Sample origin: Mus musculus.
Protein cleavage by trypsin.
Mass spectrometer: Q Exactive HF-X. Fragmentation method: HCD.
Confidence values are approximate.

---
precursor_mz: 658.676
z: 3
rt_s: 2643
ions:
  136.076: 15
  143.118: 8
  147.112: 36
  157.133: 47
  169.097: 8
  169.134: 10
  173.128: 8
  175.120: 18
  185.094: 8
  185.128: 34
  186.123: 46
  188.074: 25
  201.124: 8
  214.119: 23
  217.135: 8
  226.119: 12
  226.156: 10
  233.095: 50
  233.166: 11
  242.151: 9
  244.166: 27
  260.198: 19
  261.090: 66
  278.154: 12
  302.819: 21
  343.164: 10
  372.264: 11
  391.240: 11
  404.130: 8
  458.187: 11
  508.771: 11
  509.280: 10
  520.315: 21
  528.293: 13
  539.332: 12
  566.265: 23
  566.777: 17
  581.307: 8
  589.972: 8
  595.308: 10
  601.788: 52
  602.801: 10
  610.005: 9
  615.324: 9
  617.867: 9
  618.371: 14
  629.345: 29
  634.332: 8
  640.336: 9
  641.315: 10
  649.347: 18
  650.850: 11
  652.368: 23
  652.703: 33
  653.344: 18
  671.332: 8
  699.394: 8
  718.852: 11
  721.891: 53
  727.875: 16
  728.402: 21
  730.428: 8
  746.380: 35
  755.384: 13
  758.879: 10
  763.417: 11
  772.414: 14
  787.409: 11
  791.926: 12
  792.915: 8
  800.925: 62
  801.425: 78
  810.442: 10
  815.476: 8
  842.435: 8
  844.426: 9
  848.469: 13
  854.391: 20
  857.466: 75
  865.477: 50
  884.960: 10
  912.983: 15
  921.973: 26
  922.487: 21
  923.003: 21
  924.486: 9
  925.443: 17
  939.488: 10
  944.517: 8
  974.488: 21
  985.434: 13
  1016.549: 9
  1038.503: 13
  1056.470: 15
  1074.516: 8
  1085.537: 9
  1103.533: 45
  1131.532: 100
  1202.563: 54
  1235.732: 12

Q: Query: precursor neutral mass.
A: Taking the proton mass 1.00728 off the m/z and then multiplying by 3 gives 1973.006 Da.

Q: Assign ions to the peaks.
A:
mz,ion
147.11,y1 +K
260.20,y2 +L
520.32,y4 +PY
721.89,y13^2+
772.41,y14^2+ +T
800.93,y15^2+ +G
857.47,y16^2+ +L
261.09,b2 +ME
791.93,y15-H2O^2+
848.47,y16-H2O^2+
912.98,y17-H2O^2+
718.85,b14-H2O^2+
233.10,a2
136.08,immonium Y
801.43,y15^2+ iso1

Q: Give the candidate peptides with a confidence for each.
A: {"MELGTPLRHSGSTSPYLK": "99%"}

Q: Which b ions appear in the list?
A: b2.

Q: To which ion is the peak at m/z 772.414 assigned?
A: That peak, m/z 772.414, is y14^2+: the last 14 residues (TPLRHSGSTSPYLK), charge 2+.

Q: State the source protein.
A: Serine/arginine repetitive matrix protein 2 (Srrm2, Q8BTI8), residues 951 to 968.